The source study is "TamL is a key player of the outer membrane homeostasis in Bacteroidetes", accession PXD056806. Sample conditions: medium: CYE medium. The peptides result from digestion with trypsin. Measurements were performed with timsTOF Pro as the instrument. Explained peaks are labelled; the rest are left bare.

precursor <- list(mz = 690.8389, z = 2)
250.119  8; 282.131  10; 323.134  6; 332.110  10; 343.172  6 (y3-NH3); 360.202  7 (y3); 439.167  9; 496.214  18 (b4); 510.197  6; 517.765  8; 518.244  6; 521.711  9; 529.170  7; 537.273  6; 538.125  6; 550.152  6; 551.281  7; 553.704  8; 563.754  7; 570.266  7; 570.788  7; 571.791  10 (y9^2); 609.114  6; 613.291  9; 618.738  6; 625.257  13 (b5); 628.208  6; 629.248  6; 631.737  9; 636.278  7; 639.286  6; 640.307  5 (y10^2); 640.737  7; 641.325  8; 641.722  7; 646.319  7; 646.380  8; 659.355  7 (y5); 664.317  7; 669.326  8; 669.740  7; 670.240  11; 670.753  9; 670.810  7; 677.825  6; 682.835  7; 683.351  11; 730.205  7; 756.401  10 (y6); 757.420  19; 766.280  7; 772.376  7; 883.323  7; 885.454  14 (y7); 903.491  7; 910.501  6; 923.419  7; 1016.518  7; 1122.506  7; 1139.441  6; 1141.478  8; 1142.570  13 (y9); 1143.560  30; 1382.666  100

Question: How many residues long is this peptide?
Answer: 11 residues in total.

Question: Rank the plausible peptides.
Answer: THQEEPWINAR (prob. 0.99)

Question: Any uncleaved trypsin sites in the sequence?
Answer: No missed sites.

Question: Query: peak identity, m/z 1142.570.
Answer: The ion y9 accounts for m/z 1142.570: the last 9 residues (QEEPWINAR), charge 1+.